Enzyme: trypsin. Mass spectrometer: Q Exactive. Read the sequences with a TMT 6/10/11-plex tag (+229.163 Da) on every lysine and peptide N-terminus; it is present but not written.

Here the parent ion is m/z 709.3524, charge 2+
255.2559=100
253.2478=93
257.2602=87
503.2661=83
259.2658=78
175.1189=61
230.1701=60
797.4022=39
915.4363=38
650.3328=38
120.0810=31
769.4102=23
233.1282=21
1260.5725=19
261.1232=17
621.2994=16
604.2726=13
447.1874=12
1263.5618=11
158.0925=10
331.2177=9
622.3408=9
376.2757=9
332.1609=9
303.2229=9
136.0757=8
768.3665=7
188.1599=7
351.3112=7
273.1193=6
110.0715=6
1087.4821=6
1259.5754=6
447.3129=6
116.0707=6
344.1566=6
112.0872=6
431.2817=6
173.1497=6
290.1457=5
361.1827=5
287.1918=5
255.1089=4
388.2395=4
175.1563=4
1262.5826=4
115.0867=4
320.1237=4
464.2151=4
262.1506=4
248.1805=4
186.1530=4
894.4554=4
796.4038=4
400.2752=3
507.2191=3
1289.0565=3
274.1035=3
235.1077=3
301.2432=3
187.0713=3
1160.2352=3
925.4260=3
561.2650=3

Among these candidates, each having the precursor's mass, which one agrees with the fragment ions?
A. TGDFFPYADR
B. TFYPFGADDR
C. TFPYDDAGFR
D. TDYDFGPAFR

A. How many b and y ions does each candidate match? 13 for A, 4 for B, 3 for C and 3 for D.

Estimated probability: 0.99
Fragment annotation:
112.0872 → imm. R-NH3
120.0810 → imm. F
136.0757 → imm. Y
158.0925 → y(1)-NH3
175.1189 → y(1)
230.1701 → cleaved tag
273.1193 → y(2)-NH3
290.1457 → y(2)
303.2229 → a(1)
320.1237 → internal-GDF
331.2177 → b(1)
332.1609 → internal-PYA
344.1566 → y(3)-NH3
361.1827 → y(3)
388.2395 → b(2)
447.1874 → internal-PYAD
503.2661 → b(3)
507.2191 → y(4)-NH3
604.2726 → y(5)-NH3
621.2994 → y(5)
622.3408 → a(4)
650.3328 → b(4)
768.3665 → y(6)
769.4102 → a(5)
797.4022 → b(5)
894.4554 → b(6)
915.4363 → y(7)
1087.4821 → y(9)